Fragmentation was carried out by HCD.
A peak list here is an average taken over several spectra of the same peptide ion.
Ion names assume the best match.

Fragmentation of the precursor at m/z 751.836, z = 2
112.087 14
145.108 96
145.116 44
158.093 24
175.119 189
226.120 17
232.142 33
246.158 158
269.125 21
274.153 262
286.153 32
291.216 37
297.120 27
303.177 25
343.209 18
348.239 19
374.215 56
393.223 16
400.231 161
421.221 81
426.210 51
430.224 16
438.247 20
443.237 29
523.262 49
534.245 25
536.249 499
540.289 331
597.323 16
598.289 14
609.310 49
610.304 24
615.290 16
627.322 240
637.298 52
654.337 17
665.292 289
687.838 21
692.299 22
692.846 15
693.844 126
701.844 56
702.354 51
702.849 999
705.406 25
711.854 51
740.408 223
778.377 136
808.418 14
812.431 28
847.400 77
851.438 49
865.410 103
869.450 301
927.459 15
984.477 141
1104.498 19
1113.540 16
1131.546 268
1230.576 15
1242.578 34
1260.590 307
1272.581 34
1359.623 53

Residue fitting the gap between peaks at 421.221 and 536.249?
The difference is 115.028, which corresponds to aspartate (D), residue mass 115.027.

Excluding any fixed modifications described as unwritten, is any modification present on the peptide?
Yes, report an iTRAQ 4-plex tag on the N-terminus and phosphorylation on S8.

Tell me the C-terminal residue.
Arginine (R).

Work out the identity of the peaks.
112.087 = immonium R-NH3; 145.108 = tag ion; 158.093 = y1-NH3; 175.119 = y1; 246.158 = a1; 274.153 = b1; 286.153 = y2-NH3; 303.177 = y2; 374.215 = y3; 393.223 = a2; 421.221 = b2; 443.237 = y4-H3PO4; 536.249 = b3; 540.289 = y5-H3PO4; 627.322 = y6-H3PO4; 637.298 = a4; 665.292 = b4; 702.849 = prec-H3PO4^2+; 740.408 = y7-H3PO4; 778.377 = b5; 847.400 = b6-H2O; 865.410 = b6; 869.450 = y8-H3PO4; 984.477 = y9-H3PO4; 1131.546 = y10-H3PO4; 1230.576 = b10-H3PO4

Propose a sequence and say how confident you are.
[iTRAQ4plex]-EFDELSPS[Phospho]AQR
Posterior probability: 99%
Could also be: n/a

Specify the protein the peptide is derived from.
Sarcoplasmic/endoplasmic reticulum calcium ATPase 2 (Atp2a2, O55143), residues 656 to 666.